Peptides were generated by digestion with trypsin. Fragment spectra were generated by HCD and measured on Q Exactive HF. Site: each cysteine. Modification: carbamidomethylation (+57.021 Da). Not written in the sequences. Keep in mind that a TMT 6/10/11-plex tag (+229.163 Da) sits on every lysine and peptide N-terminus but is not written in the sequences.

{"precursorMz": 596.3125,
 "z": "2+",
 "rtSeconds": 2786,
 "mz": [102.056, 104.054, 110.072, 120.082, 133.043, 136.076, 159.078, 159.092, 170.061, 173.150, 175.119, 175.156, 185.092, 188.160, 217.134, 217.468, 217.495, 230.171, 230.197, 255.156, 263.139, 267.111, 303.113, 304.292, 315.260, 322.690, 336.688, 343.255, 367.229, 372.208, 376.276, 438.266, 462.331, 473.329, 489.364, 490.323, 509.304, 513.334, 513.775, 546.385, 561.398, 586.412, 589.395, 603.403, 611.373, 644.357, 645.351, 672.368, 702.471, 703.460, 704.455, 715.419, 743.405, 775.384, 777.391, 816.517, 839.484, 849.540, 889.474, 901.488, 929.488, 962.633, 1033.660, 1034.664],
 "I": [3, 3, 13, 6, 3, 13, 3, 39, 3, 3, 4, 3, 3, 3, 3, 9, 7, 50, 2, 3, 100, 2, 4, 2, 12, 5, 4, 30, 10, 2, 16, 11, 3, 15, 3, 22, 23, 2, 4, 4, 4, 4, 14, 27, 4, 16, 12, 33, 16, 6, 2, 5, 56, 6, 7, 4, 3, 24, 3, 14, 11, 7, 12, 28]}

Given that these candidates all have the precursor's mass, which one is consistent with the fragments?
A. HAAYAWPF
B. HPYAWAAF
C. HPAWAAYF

Answer: A (HAAYAWPF).

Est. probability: 98%
Peak annotations: imm. H (110.072); imm. F (120.082); imm. Y (136.076); imm. W (159.092); intact tag (230.171); y2 (263.139); b4^2 (336.688); b1 (367.229); b5^2 (372.208); b2 (438.266); b3 (509.304); b7^2 (513.775); b4 (672.368); b5 (743.405); a6 (901.488); b6 (929.488)